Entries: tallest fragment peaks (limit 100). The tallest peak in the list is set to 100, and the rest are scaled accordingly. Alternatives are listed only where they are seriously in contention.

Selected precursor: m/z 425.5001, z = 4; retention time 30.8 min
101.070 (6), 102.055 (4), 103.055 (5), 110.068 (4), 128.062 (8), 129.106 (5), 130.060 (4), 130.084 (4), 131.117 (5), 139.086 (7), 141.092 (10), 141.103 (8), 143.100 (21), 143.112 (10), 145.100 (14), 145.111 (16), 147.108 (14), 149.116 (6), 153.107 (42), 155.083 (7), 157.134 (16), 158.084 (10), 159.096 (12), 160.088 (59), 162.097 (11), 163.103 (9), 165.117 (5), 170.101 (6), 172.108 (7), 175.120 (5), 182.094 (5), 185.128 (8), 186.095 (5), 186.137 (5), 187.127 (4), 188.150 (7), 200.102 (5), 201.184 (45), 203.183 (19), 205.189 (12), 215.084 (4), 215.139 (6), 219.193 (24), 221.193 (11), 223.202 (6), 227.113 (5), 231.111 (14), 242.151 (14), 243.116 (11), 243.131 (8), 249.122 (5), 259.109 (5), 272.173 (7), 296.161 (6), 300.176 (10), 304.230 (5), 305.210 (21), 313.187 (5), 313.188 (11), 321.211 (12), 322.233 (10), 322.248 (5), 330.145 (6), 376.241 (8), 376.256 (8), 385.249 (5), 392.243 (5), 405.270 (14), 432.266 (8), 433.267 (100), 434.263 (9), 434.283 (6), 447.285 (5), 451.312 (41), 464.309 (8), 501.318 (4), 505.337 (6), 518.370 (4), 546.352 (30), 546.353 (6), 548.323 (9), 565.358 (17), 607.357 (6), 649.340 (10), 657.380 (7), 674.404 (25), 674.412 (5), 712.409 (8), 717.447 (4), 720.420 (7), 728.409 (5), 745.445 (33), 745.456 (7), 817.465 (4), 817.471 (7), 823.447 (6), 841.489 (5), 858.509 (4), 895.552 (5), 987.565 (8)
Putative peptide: (+304.21)-QLQAIEFNK(+304.21)
Confidence: 0.99
Error: -12.5 ppm
Cleavages seen: 7 of 8
Residues the ladder does not order: I5-E6
Assigned peaks: 433.267 -> b1; 451.312 -> y1; 305.210 -> whole tag; 565.358 -> y2; 405.270 -> a1; 987.565 -> b6; 657.380 -> b3-NH3; 745.456 -> b4; 823.447 -> y4-H2O; 101.070 -> imm(Q); 434.283 -> y1-NH3; 546.353 -> b2; 674.412 -> b3; 717.447 -> a4; 102.055 -> imm(E); 518.370 -> a2

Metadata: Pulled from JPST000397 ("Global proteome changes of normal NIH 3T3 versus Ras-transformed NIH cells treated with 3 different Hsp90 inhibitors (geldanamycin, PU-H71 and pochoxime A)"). Organism of origin: Mus musculus. Sample conditions: material: cultured fibroblast cells; time: 24 h treatment; medium: DMEM with 10% fetal bovine serum; mixed in run: normal NIH-3T3 and Ras-transformed NIH-3T3 cells treated with vehicle (DMSO), geldanamycin, PU-H71 or pochoxime A. The protein sample was treated with trypsin for digestion. The instrument was TripleTOF 5600.